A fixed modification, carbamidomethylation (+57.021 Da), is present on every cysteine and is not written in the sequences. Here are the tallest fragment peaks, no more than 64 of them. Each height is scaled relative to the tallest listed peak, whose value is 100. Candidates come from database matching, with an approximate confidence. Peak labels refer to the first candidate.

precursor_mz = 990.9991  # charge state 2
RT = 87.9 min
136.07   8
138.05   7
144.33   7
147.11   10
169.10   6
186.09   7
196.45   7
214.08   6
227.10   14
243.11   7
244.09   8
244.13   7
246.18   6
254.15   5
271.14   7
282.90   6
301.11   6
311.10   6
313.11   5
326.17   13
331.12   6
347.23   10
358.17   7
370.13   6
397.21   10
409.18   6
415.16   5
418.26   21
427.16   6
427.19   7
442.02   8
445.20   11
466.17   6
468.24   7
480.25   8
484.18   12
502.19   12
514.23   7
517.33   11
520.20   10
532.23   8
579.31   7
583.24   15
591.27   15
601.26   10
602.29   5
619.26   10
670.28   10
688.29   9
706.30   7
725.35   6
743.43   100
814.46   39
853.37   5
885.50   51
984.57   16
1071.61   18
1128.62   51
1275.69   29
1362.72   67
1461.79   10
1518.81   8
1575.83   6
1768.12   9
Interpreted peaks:
147.11,y1 +K
246.18,y2 +V
347.23,y3 +T
418.26,y4 +A
517.33,y5 +V
743.43,y7 +PE
814.46,y8 +A
885.50,y9 +A
984.57,y10 +V
1071.61,y11 +S
1128.62,y12 +G
1275.69,y13 +F
1362.72,y14 +S
1461.79,y15 +V
1518.81,y16 +G
1575.83,y17 +G
520.20,b7
619.26,b8 +V
706.30,b9 +S
853.37,b10 +F
244.09,b3-H2O
331.12,b4-H2O
502.19,b7-H2O
601.26,b8-H2O
688.29,b9-H2O
591.27,a8
169.10,int AP
227.10,int PE
244.13,int GVS
271.14,int GGGV
326.17,int PEV
397.21,int APEV
What it could be:
1. SSSSGGGVSFGSVAAPEVATVK - 0.99
PTMs: none; Elemental formula: C84H137N23O32; Error: +1.8 ppm; From protein: Keratin, type II cytoskeletal 8-like (LOC115583920, A0A671XHD7); Observed mass: 1979.984 Da

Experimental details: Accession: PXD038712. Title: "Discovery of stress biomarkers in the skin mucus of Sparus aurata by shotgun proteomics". Sample source (organism): Sparus aurata. Recorded for this sample: material: skin mucus; treatment: hypoxia. Proteolysis: trypsin. Data acquired on Q Exactive.